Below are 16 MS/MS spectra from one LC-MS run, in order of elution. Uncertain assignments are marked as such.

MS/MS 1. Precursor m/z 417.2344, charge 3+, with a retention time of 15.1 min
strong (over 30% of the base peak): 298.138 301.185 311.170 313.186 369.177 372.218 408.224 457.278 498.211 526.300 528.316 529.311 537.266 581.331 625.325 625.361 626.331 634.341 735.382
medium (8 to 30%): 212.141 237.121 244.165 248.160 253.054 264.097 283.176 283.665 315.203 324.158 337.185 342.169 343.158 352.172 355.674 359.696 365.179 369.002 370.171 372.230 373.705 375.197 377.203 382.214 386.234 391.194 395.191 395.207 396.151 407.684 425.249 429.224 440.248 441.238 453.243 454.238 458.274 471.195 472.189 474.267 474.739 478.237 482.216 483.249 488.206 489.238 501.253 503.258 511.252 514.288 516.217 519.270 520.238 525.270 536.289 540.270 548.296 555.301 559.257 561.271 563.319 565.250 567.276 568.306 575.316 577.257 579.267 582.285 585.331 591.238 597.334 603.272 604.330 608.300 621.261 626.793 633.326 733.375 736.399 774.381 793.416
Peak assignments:
244.17  y2 +PK
315.20  y3 +A
386.23  y4 +A
457.28  y5 +A
528.32  y6 +A
625.36  y7 +P
313.19  y7(2+)
425.25  b4
625.33  b6 +EA
793.42  b8 +PA
440.25  y5-17
337.19  b3-17
408.22  b4-17
536.29  b5-18
537.27  b5-17
608.30  b6-17
597.33  a6
298.14  int PAE
311.17  int APAA
369.18  int PAEA
Candidate peptides:
  [Carbamidomethyl]-AKPAEAPAAAAPK (confidence 0.65)

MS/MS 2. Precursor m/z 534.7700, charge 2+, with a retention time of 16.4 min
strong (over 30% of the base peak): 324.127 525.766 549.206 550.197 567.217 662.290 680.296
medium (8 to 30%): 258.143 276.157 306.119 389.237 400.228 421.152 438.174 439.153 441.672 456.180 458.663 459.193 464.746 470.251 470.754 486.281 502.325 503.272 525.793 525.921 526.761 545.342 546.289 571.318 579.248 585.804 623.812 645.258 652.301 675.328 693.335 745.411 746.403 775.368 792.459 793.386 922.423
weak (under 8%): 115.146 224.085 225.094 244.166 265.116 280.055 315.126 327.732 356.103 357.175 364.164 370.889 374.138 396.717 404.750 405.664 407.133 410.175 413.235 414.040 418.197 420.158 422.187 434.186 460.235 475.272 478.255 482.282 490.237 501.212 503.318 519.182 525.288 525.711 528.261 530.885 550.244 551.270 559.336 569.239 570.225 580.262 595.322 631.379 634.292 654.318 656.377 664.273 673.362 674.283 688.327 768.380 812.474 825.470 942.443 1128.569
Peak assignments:
276.16  y2 +EK
389.24  y3 +I
502.33  y4 +L
745.41  y6 +DQ
470.25  y7(2+) +H[Carbamidomethyl]
324.13  b2 +EH[Carbamidomethyl]
439.15  b3 +D
567.22  b4 +Q
680.30  b5 +L
793.39  b6 +I
922.42  b7 +E
258.14  y2-18
306.12  b2-18
421.15  b3-18
549.21  b4-18
550.20  b4-17
662.29  b5-18
775.37  b6-18
525.77  p-18(2+)
357.18  int DQL
438.17  int H[Carbamidomethyl]DQ
470.75  y7(2+) M+1
Candidate peptides:
  EH[Carbamidomethyl]DQLIEK (confidence 0.60)
  [Carbamidomethyl]-EHDQLIEK (confidence 0.10)
Localization is not certain.

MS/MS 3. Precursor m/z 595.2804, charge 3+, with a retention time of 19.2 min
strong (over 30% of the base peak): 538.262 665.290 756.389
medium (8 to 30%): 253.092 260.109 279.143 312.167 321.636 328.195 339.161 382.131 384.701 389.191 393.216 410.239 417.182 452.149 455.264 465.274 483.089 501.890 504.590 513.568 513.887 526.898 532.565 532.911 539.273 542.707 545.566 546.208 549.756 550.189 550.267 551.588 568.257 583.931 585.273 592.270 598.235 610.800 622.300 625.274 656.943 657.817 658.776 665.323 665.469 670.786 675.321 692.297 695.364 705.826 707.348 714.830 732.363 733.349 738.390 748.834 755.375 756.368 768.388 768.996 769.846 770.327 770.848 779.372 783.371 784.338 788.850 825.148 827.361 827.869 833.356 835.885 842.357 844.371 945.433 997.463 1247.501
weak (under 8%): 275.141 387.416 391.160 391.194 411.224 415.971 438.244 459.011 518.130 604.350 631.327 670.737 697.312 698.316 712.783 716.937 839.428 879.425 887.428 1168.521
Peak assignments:
391.19  y3 +ESR
538.26  y4 +F
675.32  y5 +H
997.46  y7 +H[Carbamidomethyl]Q
549.76  y8(2+) +T
585.27  y9(2+) +A
665.29  y10(2+) +C[Carbamidomethyl]
714.83  y11(2+) +V
835.89  y13(2+) +NQ
455.26  b4
697.31  b11(2+)
705.83  y11-18(2+)
769.85  y12-18(2+)
770.33  y12-17(2+)
827.36  y13-17(2+)
339.16  b3-17
328.20  a3
827.87  y13-17(2+) M+1
Candidate peptides:
  LNQVC[Carbamidomethyl]ATH[Carbamidomethyl]QHFESR (confidence 0.70)

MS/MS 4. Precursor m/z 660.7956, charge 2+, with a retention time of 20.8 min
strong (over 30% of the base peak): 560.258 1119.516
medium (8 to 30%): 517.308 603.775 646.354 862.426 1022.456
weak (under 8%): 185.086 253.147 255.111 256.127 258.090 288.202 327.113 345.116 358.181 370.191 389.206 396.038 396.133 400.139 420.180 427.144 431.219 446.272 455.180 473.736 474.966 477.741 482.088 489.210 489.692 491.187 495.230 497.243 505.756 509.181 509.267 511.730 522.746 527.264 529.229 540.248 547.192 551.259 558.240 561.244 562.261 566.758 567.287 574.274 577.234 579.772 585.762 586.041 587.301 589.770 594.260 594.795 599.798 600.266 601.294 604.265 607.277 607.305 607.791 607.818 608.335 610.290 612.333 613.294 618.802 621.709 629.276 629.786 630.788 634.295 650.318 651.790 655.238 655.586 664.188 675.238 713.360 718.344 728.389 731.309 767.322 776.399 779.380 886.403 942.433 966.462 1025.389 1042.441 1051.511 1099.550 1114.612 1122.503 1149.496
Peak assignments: nothing assigned
Candidate peptides: unidentified

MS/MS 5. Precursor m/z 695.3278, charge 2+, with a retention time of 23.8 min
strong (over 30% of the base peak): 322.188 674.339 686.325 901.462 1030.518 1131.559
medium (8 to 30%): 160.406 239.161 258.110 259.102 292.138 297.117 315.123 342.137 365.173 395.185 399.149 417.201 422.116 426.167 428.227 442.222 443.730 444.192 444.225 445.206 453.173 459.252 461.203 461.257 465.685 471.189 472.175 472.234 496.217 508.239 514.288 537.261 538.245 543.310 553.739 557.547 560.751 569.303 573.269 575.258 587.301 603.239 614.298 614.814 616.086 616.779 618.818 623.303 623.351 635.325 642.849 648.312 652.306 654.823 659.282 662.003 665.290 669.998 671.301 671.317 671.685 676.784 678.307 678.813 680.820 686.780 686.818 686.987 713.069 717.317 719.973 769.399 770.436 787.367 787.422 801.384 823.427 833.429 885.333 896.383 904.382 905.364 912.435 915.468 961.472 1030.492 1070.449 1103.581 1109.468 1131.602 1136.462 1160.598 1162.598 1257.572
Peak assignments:
322.19  y2 +FR
459.25  y3 +H
587.30  y4 +Q
674.34  y5 +S
787.42  y6 +L
901.46  y7 +N
1030.52  y8 +E
1131.56  y9 +T
623.30  y10(2+) +N
259.10  b2 +[Carbamidomethyl]-SN
603.24  b5 +TEN
442.22  y3-17
614.30  y10-18(2+)
342.14  b3-18
471.19  b4-18
472.18  b4-17
686.33  p-18(2+)
686.82  p-17(2+)
Candidate peptides:
  [Carbamidomethyl]-SNTENLSQHFR (confidence 0.85)
Protein's organism: Homo sapiens

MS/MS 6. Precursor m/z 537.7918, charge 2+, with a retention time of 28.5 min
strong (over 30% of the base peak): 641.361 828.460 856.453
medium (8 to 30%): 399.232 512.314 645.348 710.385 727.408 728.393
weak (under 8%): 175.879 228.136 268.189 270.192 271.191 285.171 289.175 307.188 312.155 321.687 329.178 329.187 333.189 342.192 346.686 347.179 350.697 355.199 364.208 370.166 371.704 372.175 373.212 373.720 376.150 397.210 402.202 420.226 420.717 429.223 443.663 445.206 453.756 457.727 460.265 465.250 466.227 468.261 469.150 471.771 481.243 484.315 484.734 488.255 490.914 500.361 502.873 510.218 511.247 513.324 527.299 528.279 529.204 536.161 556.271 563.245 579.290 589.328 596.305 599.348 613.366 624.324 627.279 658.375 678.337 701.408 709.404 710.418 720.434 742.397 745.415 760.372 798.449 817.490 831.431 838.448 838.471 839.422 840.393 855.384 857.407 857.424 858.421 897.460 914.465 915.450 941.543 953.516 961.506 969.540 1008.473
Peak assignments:
961.51  y8
481.24  y8(2+)
270.19  b2 +IR
399.23  b3 +E
512.31  b4 +L
641.36  b5 +E
728.39  b6 +S
856.45  b7 +Q
969.54  b8 +I
329.18  y3-18
624.32  b5-17
710.39  b6-18
838.45  b7-18
839.42  b7-17
613.37  a5
828.46  a7
941.54  a8
372.18  int ELE
528.28  int RELE
Candidate peptides:
  IRELESQIS (confidence 0.99)
Protein's organism: Homo sapiens

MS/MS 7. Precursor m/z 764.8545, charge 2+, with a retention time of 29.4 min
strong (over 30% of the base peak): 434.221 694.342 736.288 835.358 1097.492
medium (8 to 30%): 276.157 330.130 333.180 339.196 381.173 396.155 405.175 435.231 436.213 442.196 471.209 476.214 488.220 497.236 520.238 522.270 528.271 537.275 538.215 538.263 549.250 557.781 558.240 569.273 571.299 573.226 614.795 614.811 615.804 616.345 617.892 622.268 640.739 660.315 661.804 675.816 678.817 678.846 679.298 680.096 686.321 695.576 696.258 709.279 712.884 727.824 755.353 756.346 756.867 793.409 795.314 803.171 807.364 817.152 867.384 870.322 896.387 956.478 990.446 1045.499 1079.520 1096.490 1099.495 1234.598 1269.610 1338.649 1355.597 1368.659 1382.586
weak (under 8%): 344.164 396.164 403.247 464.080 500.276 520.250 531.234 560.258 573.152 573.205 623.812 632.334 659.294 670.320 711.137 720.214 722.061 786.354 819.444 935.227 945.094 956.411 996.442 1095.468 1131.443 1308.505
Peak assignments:
276.16  y2 +EK
333.18  y3 +G
434.22  y4 +T
694.34  y6 +PY
793.41  y7 +V
956.48  y8 +Y
678.82  y11(2+) +RED
573.23  b4
736.29  b5 +Y
835.36  b6 +V
1095.47  b8 +PY
1382.59  b11 +TGE
1338.65  y11-18
670.32  y11-17(2+)
807.36  a6
756.35  p-17(2+)
Candidate peptides:
  [Carbamidomethyl]-DREDYVPYTGEK (confidence 0.50)
  D[Carbamidomethyl]REDYVPYTGEK (confidence 0.20)
Localization is not certain.

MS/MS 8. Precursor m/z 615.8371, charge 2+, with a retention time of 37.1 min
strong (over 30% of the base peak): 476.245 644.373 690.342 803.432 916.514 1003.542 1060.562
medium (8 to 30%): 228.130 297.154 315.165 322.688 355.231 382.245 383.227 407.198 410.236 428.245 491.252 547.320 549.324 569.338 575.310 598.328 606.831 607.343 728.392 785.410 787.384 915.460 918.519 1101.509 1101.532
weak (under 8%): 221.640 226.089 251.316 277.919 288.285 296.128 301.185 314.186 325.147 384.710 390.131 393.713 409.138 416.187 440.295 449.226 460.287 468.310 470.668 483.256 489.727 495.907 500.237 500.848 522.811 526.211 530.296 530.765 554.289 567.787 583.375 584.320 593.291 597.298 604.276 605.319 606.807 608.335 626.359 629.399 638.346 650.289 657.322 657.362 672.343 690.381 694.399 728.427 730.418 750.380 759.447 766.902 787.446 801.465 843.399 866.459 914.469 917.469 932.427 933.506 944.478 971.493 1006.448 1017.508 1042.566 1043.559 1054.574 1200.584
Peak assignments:
803.43  y6
916.51  y7 +I
1003.54  y8 +S
315.17  b3 +LNS
428.25  b4 +I
728.39  b6 +KD[Carbamidomethyl]
657.32  y5-18
785.41  y6-18
297.15  b3-18
410.24  b4-18
606.83  p-18(2+)
Candidate peptides:
  LNSIKD[Carbamidomethyl]VEQK (confidence 0.30)
  LNSIK[Carbamidomethyl]DVEQK (confidence 0.05)
Localization is not certain.

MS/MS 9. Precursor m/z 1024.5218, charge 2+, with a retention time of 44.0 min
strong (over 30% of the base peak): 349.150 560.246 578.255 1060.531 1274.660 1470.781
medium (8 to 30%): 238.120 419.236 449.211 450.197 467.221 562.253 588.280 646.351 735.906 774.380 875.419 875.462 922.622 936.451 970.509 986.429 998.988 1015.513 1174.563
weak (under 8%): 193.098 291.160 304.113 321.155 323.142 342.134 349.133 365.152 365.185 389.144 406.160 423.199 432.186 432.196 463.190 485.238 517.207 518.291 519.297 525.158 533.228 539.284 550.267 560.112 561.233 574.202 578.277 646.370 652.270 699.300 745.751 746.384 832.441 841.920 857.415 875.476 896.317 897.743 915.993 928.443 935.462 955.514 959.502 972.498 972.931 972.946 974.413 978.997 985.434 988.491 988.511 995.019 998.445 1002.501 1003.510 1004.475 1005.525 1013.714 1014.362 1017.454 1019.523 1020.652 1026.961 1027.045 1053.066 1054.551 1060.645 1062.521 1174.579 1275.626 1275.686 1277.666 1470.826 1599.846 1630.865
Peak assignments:
518.29  y5
646.35  y6 +Q
1003.51  y9 +EVE
1060.53  y10 +G
1274.66  y12 +TL
1470.78  y14 +PV
735.91  y14(2+)
349.15  b2 +[Carbamidomethyl]-YQ
450.20  b3 +T
578.26  b4 +Q
774.38  b6 +PV
875.42  b7 +T
988.51  b8 +L
1174.58  b10 +GE
841.92  y16-17(2+)
432.19  b3-18
560.25  b4-18
561.23  b4-17
857.42  b7-18
970.51  b8-18
193.10  a1
321.16  a2
550.27  a4
746.38  a6
1015.51  p-18(2+)
485.24  int EQVQ
Candidate peptides:
  [Carbamidomethyl]-YQTQPVTLGEVEQVQSGK (confidence 0.75)

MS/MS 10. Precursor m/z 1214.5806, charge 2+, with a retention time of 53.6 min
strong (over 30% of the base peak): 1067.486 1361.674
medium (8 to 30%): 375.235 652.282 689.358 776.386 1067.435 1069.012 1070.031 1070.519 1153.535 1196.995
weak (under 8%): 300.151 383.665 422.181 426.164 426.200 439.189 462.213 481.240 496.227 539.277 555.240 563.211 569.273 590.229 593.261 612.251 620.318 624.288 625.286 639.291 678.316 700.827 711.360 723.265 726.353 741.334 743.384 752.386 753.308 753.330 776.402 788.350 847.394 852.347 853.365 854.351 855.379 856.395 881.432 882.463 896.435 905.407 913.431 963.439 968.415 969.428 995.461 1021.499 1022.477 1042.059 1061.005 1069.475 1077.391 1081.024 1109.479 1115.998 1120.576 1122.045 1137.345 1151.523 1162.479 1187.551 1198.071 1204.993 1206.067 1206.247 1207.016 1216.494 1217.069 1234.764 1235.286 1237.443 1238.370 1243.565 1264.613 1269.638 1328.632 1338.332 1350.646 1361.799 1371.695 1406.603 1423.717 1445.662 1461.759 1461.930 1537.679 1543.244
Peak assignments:
375.24  y3 +VTR
689.36  y6 +ADQ
776.39  y7 +S
1151.52  y10 +NNF
1264.61  y11 +L
1361.67  y12 +P
1069.01  y19(2+)
439.19  b3 +[Carbamidomethyl]-YAF
496.23  b4 +G
624.29  b5 +Q
753.33  b6 +E
854.35  b7 +T
968.42  b8 +N
1067.49  b9 +V
1206.07  p-17(2+)
Candidate peptides:
  [Carbamidomethyl]-YAFGQETNVPLNNFSADQVTR (confidence 0.75)

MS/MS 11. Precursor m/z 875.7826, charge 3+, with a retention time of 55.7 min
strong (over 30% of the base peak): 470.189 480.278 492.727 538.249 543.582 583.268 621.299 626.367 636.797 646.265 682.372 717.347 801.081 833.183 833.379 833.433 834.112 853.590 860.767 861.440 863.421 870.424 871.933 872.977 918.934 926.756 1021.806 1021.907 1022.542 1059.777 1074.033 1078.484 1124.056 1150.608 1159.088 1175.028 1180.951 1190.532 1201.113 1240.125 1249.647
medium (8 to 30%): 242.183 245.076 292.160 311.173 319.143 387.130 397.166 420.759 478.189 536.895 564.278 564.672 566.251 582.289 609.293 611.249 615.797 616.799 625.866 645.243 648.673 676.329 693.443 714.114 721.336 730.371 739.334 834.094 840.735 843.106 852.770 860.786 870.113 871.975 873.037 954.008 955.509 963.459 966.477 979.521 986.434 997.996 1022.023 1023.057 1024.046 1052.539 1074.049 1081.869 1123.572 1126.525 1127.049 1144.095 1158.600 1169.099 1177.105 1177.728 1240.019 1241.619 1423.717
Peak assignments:
480.28  y4
625.87  y11(2+)
871.98  y15(2+)
1022.02  y17(2+) +HY
470.19  b4
583.27  b5 +L
492.73  b8(2+) +HYT
918.93  b15(2+)
1158.60  b20(2+)
1240.13  b21(2+) +Y
870.11  p-17(3+)
Candidate peptides:
  [Carbamidomethyl]-APDELHYTYLDTFGRPVIVAYK (confidence 0.35)

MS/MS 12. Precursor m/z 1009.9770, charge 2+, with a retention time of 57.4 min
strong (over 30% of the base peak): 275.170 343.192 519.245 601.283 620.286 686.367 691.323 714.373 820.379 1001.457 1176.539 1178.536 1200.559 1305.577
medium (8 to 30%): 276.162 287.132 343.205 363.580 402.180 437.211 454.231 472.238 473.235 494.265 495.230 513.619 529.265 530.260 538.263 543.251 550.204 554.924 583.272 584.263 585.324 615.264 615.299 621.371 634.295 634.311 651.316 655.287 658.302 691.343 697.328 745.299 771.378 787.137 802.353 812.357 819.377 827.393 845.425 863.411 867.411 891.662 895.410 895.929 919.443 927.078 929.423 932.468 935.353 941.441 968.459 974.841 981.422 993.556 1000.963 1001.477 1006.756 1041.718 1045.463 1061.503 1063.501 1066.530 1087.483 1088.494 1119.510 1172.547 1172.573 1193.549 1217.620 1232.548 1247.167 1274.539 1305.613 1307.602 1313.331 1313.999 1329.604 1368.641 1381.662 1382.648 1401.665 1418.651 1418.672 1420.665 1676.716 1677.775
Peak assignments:
519.25  y4
620.29  y5 +T
691.32  y6 +A
819.38  y7 +Q
932.47  y8 +L
1061.50  y9 +E
1176.54  y10 +D
1305.58  y11 +E
1418.67  y12 +L
895.41  y15(2+) +LEE
343.19  b3 +TQL
472.24  b4 +E
601.28  b5 +E
714.37  b6 +L
1087.48  b9 +EDE
1200.56  b10 +L
802.35  y7-17
1401.67  y12-17
454.23  b4-18
583.27  b5-18
584.26  b5-17
697.33  b6-17
1381.66  b12-18
1382.65  b12-17
686.37  a6
1000.96  p-18(2+)
1001.46  p-17(2+)
Candidate peptides:
  TQLEELEDELQATE[Carbamidomethyl]DAK (confidence 0.30)
  TQLEELEDELQATED[Carbamidomethyl]AK (confidence 0.25)
  TQLEELEDELQATEDAK[Carbamidomethyl] (confidence 0.10)
Localization is not certain.

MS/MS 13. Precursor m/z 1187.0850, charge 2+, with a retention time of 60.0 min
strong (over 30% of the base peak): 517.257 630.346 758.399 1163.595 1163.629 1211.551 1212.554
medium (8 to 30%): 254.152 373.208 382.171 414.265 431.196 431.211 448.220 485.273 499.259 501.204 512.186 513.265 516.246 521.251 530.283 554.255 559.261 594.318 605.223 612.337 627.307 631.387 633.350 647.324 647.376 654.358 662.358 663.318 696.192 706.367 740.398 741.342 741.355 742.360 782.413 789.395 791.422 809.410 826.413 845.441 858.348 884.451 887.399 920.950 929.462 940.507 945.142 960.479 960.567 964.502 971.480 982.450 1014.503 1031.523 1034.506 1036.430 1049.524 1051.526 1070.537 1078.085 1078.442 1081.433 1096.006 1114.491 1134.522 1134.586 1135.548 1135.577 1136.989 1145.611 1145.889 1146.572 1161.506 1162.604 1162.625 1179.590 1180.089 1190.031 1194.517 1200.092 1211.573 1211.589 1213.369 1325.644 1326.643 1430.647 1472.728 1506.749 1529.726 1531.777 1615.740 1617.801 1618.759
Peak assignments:
662.36  y5
1114.49  y8 +YC[Carbamidomethyl]E
1211.55  y9 +P
1615.74  y13
517.26  b6
630.35  b7 +L
758.40  b8 +Q
845.44  b9 +S
1049.52  b11 +GF
1162.60  b12 +L
1194.52  y9-17
499.26  b6-18
612.34  b7-18
740.40  b8-18
884.45  b10-18
1031.52  b11-18
Candidate peptides:
  SSVATALQSGFLPYC[Carbamidomethyl]EPVYQR (confidence 0.85)

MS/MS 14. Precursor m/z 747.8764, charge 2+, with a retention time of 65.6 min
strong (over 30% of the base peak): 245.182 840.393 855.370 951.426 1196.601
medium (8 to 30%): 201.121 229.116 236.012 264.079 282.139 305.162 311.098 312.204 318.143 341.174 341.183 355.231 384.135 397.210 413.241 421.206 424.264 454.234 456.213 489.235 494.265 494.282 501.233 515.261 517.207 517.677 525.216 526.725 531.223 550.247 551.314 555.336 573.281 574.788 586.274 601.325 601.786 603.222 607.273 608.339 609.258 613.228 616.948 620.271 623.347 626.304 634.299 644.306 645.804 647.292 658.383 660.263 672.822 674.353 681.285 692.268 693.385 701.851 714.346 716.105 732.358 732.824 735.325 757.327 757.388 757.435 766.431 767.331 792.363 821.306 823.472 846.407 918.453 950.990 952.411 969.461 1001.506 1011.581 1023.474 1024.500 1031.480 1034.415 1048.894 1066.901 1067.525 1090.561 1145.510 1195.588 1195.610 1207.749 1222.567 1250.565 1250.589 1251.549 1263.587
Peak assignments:
245.18  y2 +LL
1001.51  y8
1195.61  y10 +PP
229.12  b2 +DI
397.21  b4 +AP
494.27  b5 +P
1250.57  b11
757.39  y6-18
282.14  b3-18
201.12  a2
Candidate peptides:
  DIAPPPEEC[Carbamidomethyl]LQLL (confidence 0.30)

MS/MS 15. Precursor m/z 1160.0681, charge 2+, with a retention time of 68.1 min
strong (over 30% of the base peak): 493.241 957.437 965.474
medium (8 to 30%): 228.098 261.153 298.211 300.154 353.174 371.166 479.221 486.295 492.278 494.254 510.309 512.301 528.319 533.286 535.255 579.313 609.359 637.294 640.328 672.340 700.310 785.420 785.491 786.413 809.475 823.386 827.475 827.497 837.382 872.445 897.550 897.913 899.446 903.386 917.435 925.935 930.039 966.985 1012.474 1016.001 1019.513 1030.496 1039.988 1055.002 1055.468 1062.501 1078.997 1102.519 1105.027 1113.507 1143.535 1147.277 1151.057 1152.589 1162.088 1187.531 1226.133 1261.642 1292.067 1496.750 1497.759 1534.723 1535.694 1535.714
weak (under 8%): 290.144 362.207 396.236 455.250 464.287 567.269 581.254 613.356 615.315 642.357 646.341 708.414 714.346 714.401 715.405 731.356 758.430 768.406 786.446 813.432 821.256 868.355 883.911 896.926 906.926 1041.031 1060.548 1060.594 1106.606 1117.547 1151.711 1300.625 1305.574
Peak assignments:
261.15  y2 +NK
362.21  y3 +T
493.24  y4 +M
957.44  y8
1187.53  y10 +ET
1300.63  y11 +L
1534.72  y13 +SF
965.47  y17(2+)
615.32  b5
672.34  b6 +G
785.42  b7 +I
872.45  b8 +S
1019.51  b9 +F
1261.64  b11 +LE
768.41  b7-17
1151.06  p-18(2+)
1535.71  y13 M+1
Candidate peptides:
  IFEPQGISFLETESTFMTNK (confidence 0.99)
Protein's organism: Bos taurus

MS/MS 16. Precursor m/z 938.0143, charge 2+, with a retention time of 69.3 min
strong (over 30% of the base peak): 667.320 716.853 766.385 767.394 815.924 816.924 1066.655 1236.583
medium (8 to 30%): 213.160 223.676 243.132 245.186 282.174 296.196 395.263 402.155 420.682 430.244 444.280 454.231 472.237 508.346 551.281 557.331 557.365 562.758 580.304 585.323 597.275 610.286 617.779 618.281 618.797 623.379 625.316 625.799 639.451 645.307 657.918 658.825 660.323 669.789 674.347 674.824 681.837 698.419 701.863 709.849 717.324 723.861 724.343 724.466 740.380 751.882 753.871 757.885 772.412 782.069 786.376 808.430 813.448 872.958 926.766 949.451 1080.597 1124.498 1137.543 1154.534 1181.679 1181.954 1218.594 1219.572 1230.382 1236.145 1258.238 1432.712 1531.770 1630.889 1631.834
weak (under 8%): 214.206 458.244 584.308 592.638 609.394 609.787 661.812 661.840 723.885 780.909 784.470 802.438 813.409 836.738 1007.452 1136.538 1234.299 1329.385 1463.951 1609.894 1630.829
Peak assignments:
245.19  y2 +IL
639.45  y6
458.24  b4
724.34  b6 +EH
949.45  b8 +PQ
1236.58  b10 +WT
618.80  b10(2+)
667.32  b11(2+) +P
1432.71  b12 +V
716.85  b12(2+)
1531.77  b13 +V
766.39  b13(2+)
1630.83  b14 +V
815.92  b14(2+)
780.91  y13-17(2+)
872.96  y15-17(2+)
1219.57  b10-17
609.79  b10-18(2+)
610.29  b10-17(2+)
757.89  b13-17(2+)
296.20  int PVV
395.26  int PVVV
508.35  int PVVVI
Candidate peptides:
  LALC[Carbamidomethyl]EHPQWTPVVVIL (confidence 0.99)
Protein's organism: Homo sapiens

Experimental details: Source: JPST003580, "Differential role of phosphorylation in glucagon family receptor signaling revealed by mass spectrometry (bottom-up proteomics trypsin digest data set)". This one is from Homo sapiens. Sample details: strain: FreeStyle 293-F; material: cells; treatment: vehicle (DMSO); time: 10 min. Digested with trypsin.